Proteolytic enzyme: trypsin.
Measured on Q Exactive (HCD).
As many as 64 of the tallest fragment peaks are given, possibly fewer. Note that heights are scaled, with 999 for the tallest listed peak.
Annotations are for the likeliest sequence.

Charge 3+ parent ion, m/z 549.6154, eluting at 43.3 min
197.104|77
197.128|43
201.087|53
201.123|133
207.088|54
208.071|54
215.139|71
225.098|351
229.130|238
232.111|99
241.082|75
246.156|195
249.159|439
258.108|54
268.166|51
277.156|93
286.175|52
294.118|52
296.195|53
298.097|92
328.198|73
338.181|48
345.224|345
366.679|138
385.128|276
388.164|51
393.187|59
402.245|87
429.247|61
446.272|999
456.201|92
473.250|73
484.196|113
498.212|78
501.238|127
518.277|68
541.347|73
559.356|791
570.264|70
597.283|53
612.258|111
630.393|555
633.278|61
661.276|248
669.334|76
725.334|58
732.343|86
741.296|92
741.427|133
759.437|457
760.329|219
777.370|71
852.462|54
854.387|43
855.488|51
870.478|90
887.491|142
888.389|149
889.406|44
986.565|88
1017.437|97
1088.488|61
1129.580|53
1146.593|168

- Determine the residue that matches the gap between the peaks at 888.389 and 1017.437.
  Gap of 129.048 observed, consistent with residue mass 129.043 for glutamate (E).

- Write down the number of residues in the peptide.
  Residue count: 14.

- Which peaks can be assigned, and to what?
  {"197.104": "internal-SH-CO", "197.128": "internal-LT-H2O", "201.087": "internal-EA", "201.123": "internal-LS", "207.088": "internal-SH-H2O", "215.139": "internal-LT", "225.098": "internal-SH", "229.130": "y2-NH3", "246.156": "y2", "249.159": "a2", "258.108": "internal-QE", "268.166": "internal-ALT-H2O", "277.156": "b2", "286.175": "internal-ALT", "298.097": "internal-HC[Carbamidomethyl]", "328.198": "y3-NH3", "338.181": "internal-LSH", "345.224": "y3", "385.128": "internal-SHC[Carbamidomethyl]", "388.164": "internal-C[Carbamidomethyl]VQ", "429.247": "y4-NH3", "446.272": "y4", "473.250": "a4", "484.196": "internal-SHC[Carbamidomethyl]V", "498.212": "internal-LSHC[Carbamidomethyl]", "501.238": "b4", "541.347": "y5-H2O", "559.356": "y5", "630.393": "y6", "633.278": "a5", "661.276": "b5", "741.427": "y7-H2O", "759.437": "y7", "870.478": "y8-NH3", "887.491": "y8", "888.389": "b7", "986.565": "y9", "1017.437": "b8", "1088.488": "b9", "1129.580": "y10-NH3", "1146.593": "y10"}

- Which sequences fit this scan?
  - YLSHC[Carbamidomethyl]VQEALTVAR | 99%